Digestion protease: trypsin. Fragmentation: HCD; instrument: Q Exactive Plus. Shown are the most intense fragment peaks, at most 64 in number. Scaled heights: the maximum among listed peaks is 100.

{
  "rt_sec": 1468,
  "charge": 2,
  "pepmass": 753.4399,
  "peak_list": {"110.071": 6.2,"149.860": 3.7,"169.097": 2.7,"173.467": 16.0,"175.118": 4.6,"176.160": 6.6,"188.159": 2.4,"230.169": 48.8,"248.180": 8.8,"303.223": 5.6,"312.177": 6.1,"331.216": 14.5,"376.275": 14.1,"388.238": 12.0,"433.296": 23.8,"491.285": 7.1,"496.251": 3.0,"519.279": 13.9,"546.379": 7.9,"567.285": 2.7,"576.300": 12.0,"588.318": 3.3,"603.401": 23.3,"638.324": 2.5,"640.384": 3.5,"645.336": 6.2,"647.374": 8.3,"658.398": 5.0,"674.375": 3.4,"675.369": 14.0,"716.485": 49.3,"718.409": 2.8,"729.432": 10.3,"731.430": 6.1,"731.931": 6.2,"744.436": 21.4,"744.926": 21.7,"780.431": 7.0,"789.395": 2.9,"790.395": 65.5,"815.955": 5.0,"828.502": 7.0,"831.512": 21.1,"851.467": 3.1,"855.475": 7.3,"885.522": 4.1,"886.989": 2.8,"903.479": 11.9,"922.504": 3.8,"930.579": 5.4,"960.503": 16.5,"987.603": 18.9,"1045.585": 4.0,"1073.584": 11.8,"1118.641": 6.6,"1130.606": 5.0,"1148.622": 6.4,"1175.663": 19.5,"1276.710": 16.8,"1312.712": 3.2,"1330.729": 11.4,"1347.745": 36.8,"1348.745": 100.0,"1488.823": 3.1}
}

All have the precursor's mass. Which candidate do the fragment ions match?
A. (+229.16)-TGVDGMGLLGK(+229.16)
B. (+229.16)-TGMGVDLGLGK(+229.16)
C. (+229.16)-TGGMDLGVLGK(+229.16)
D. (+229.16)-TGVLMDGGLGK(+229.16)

Answer: B
The counts of b and y ions that match are 12 for A, 20 for B, 12 for C and 13 for D.

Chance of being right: 0.99
Peak assignments: [(230.169, "intact tag"), (303.223, "a(1)"), (331.216, "b(1)"), (376.275, "y(1)"), (388.238, "b(2)"), (433.296, "y(2)"), (491.285, "a(3)"), (519.279, "b(3)"), (546.379, "y(3)"), (576.300, "b(4)"), (603.401, "y(4)"), (647.374, "a(5)"), (675.369, "b(5)"), (716.485, "y(5)"), (744.436, "precursor-18^2"), (744.926, "precursor-17^2"), (790.395, "b(6)"), (831.512, "y(6)"), (903.479, "b(7)"), (930.579, "y(7)"), (960.503, "b(8)"), (987.603, "y(8)"), (1045.585, "a(9)"), (1073.584, "b(9)"), (1118.641, "y(9)"), (1130.606, "b(10)"), (1175.663, "y(10)")]